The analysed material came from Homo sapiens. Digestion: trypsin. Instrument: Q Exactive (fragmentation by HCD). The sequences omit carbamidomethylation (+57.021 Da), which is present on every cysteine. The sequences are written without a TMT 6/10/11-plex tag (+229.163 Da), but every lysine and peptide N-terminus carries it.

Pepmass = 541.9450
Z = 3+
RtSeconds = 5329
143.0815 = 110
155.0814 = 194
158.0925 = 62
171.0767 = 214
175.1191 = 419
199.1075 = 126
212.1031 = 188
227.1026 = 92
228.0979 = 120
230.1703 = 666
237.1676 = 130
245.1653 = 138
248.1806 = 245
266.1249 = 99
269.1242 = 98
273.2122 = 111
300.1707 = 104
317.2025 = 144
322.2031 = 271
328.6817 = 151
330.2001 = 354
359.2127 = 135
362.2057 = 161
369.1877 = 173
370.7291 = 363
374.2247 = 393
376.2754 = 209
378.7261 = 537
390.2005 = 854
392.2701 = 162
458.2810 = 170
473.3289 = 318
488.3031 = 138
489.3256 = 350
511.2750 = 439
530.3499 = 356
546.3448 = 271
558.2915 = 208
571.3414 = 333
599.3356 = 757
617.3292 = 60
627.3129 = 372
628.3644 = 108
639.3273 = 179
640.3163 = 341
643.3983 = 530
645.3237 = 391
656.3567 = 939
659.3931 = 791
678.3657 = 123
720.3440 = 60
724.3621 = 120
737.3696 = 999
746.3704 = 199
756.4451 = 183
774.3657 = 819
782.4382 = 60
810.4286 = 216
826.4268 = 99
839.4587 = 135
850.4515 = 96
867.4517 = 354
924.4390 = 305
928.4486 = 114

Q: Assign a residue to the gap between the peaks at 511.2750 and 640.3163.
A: The separation is 129.0413, consistent with glutamate (E) at residue mass 129.0426.

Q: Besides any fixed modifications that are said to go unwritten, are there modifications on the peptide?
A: No, none.

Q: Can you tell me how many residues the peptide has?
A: The peptide has 12 residues.

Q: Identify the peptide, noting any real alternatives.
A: CPASELPEHQAR [probable]

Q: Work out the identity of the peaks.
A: 158.0925 (y1-NH3+), 175.1191 (y1+), 230.1703 (intact tag), 362.2057 (a1+), 369.1877 (y6++), 390.2005 (b1+), 511.2750 (y4+), 558.2915 (b3+), 617.3292 (a4+), 627.3129 (b4-H2O+), 640.3163 (y5+), 645.3237 (b4+), 720.3440 (y6-NH3+), 737.3696 (y6+), 746.3704 (a5+), 774.3657 (b5+), 850.4515 (y7+)

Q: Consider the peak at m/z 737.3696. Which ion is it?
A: The peak at m/z 737.3696 comes from y6+, that is, the last 6 residues (PEHQAR), charge 1+.